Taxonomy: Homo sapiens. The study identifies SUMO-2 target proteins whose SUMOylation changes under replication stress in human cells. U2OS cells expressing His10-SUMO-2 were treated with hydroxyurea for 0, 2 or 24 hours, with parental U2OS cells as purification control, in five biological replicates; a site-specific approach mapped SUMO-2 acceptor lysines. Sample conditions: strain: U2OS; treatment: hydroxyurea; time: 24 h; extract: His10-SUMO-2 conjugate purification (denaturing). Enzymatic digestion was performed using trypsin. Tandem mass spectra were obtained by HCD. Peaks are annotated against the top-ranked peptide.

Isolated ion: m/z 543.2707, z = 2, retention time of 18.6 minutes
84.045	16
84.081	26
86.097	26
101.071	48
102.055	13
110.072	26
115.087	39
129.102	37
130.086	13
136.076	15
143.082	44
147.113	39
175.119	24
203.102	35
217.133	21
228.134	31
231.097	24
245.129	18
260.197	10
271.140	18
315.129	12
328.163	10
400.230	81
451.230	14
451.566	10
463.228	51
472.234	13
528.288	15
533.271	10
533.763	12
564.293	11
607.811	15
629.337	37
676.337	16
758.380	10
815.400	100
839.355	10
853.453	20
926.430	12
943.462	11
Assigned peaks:
* 84.045 = imm E-H2O
* 101.071 = imm Q
* 102.055 = imm E
* 115.087 = a1
* 143.082 = b1
* 175.119 = y1
* 203.102 = internal-ET-CO
* 231.097 = internal-ET
* 271.140 = b2
* 315.129 = internal-QGE
* 328.163 = b3
* 400.230 = y3
* 463.228 = y8-H2O(2+)
* 472.234 = y8(2+)
* 528.288 = y4
* 629.337 = y5
* 758.380 = y6
* 815.400 = y7
* 926.430 = y8-NH3
* 943.462 = y8
Call: [Carbamyl]-VQGETQPQR
Match probability: 0.99
Next best: none
PTMs: carbamylation on the N-terminus
Formula: C43H72N16O17
Calculated monoisotopic mass: 1084.5261 Da
Explained intensity: 62%
Cleavages seen: 7 of 8
Species: Homo sapiens
Neutral mass: 1084.527 Da
Residues the ladder does not order: P7-Q8